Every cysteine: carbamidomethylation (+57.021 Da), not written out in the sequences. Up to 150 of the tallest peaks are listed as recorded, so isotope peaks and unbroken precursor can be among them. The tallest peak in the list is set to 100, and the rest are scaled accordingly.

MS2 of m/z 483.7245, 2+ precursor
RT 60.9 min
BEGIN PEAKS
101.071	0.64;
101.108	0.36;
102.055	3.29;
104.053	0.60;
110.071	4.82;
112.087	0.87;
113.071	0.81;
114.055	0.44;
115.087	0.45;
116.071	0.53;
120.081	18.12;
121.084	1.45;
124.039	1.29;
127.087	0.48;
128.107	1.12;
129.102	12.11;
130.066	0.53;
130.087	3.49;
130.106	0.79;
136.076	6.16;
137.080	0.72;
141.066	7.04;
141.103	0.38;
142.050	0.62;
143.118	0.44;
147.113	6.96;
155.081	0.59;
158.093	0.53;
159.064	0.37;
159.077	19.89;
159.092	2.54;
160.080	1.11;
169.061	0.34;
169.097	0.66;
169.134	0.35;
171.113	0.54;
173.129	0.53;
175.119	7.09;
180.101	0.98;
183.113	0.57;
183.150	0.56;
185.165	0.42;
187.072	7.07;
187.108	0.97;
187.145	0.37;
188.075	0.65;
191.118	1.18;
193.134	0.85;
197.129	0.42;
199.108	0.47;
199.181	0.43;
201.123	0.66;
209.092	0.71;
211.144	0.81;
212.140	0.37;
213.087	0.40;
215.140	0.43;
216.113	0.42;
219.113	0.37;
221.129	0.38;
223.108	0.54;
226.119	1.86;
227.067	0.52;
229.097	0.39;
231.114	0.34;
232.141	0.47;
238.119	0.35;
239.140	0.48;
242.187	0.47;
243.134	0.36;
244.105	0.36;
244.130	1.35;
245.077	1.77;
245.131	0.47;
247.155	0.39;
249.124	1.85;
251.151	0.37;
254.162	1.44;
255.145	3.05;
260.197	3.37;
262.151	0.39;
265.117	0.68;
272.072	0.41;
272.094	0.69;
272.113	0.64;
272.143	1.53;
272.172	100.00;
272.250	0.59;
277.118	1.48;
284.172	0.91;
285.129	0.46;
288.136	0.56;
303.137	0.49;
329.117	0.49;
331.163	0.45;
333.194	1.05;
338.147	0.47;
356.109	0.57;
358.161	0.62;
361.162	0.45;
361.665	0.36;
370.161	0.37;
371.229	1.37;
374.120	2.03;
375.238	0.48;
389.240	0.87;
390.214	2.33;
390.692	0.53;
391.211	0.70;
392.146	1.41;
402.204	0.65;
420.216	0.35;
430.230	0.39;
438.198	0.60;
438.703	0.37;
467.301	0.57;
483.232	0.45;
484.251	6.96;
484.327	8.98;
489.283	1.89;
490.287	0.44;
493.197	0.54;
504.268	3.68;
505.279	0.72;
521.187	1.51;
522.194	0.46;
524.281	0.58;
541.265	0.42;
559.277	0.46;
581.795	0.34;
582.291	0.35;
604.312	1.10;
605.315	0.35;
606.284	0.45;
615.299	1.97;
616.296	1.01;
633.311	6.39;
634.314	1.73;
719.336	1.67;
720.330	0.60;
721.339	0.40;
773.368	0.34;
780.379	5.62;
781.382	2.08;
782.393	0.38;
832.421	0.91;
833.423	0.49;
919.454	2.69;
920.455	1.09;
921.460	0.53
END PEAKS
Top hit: DAFEDELK (99%)
Mods: none
Error: +0.3 ppm
Explained intensity: 33%
Organism: Bombyx mori
Stretches of unproven order: D1-A2
Assignments: 147.113 y1 | 260.197 y2 | 389.240 y3 | 504.268 y4 | 633.311 y5 | 780.379 y6 | 390.692 y6^2 | 187.072 b2 | 129.102 y1-H2O | 130.087 y1-NH3 | 242.187 y2-H2O | 371.229 y3-H2O | 615.299 y5-H2O | 169.061 b2-H2O | 159.077 a2 | 356.109 int EDE-H2O | 358.161 int DEL | 374.120 int EDE | 392.146 int FED | 521.187 int FEDE | 101.108 immonium K | 102.055 immonium E | 120.081 immonium F | 121.084 immonium F isotope | 130.106 y1-H2O isotope | 160.080 a2 isotope | 188.075 b2 isotope | 522.194 int FEDE isotope | 634.314 y5 isotope | 781.382 y6 isotope

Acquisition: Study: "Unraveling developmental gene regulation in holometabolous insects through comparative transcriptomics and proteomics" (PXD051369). The sample derives from Bombyx mori. Proteins were proteolysed with trypsin. Note that the data were acquired on Orbitrap Exploris 480 with HCD fragmentation.